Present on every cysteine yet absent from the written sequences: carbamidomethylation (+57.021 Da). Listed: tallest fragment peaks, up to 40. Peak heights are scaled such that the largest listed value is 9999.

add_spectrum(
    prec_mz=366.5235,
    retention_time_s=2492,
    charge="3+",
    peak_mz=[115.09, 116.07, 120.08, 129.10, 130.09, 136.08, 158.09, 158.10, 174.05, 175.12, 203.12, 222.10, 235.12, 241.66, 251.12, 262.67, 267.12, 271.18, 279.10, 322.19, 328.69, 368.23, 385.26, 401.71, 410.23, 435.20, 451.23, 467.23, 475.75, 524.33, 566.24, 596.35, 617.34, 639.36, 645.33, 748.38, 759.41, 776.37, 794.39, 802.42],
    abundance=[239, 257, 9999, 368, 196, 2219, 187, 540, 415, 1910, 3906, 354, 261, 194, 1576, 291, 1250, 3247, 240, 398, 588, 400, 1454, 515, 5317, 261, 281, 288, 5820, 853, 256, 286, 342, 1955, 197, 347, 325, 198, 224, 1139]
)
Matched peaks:
m/z 175.12: y1
m/z 385.26: y3
m/z 271.18: y4 2+
m/z 328.69: y5 2+
m/z 410.23: y6 2+
m/z 475.75: y7 2+
m/z 158.09: y1-NH3
m/z 368.23: y3-NH3
m/z 524.33: y4-NH3
m/z 262.67: y4-NH3 2+
m/z 639.36: y5-NH3
m/z 802.42: y6-NH3
m/z 401.71: y6-NH3 2+
m/z 467.23: y7-NH3 2+
m/z 251.12: a2
m/z 279.10: internal YD
m/z 435.20: internal YDR
m/z 566.24: internal MYDR
m/z 120.08: imm(F)
m/z 136.08: imm(Y)
Suggested sequence: FMYDRPLR
Reliability: 0.99
Mods: none
Molecular formula: C50H76N14O12S
Monoisotopic mass: 1096.5488 Da
Bonds covered: 6 of 7
From protein: Collagen alpha-3(VI) chain (COL6A3, P12111)
Observed mass: 1096.549 Da
Order not fixed by the main ion series: P6-L7

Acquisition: This one is from Homo sapiens. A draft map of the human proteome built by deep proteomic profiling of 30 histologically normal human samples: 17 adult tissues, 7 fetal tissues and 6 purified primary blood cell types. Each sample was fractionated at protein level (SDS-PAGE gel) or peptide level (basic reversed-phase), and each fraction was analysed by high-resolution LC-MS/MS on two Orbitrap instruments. Sample conditions: clinical group: histologically normal; time: adult; material: colon; extract: basic reversed-phase peptide fractionation; method: basic reversed-phase fractionation, LTQ Orbitrap Elite; fraction: 12. Dissociation method: HCD.